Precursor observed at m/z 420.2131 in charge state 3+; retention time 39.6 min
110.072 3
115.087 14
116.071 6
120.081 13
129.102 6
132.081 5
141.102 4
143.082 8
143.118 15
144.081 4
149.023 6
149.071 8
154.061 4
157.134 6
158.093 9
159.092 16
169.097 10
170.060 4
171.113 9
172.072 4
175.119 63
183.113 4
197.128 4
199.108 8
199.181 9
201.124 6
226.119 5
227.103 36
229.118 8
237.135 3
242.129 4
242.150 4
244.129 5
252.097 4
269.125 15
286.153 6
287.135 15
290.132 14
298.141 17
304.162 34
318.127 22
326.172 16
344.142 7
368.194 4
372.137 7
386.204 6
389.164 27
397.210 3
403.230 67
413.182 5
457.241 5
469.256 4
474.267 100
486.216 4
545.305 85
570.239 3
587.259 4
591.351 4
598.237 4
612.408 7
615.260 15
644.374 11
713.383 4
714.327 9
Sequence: WMAPEVAAVER
Match confidence: 99%
Other contenders: none
Formula: C56H87N15O16S | Mass error: -0.1 ppm | Neutral mass: 1257.617 Da | Order not fixed by the main ion series: W1-M2
Annotation:
110.072 3 unknown
115.087 14 AA-CO internal
116.071 6 unknown
120.081 13 unknown
129.102 6 unknown
132.081 5 unknown
141.102 4 AP-CO internal
143.082 8 AA internal
143.118 15 VA-CO internal
144.081 4 unknown
149.023 6 unknown
149.071 8 unknown
154.061 4 unknown
157.134 6 unknown
158.093 9 y(1)-NH3
159.092 16 immonium W
169.097 10 AP internal
170.060 4 unknown
171.113 9 VA internal
172.072 4 unknown
175.119 63 y(1)
183.113 4 unknown
197.128 4 unknown
199.108 8 PE-CO internal
199.181 9 unknown
201.124 6 EV-CO internal
226.119 5 unknown
227.103 36 PE internal
229.118 8 EV internal
237.135 3 unknown
242.129 4 unknown
242.150 4 VAA internal
244.129 5 unknown
252.097 4 unknown
269.125 15 unknown
286.153 6 y(2)-H2O
287.135 15 y(2)-NH3
290.132 14 a(2)
298.141 17 APE internal
304.162 34 y(2)
318.127 22 b(2)
326.172 16 PEV internal
344.142 7 unknown
368.194 4 unknown
372.137 7 unknown
386.204 6 y(3)-NH3
389.164 27 b(3)
397.210 3 APEV internal
403.230 67 y(3)
413.182 5 unknown
457.241 5 y(4)-NH3
469.256 4 unknown
474.267 100 y(4)
486.216 4 b(4)
545.305 85 y(5)
570.239 3 unknown
587.259 4 unknown
591.351 4 unknown
598.237 4 unknown
612.408 7 unknown
615.260 15 b(5)
644.374 11 y(6)
713.383 4 unknown
714.327 9 b(6)

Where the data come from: The sample derives from Homo sapiens. The data were collected using HCD fragmentation.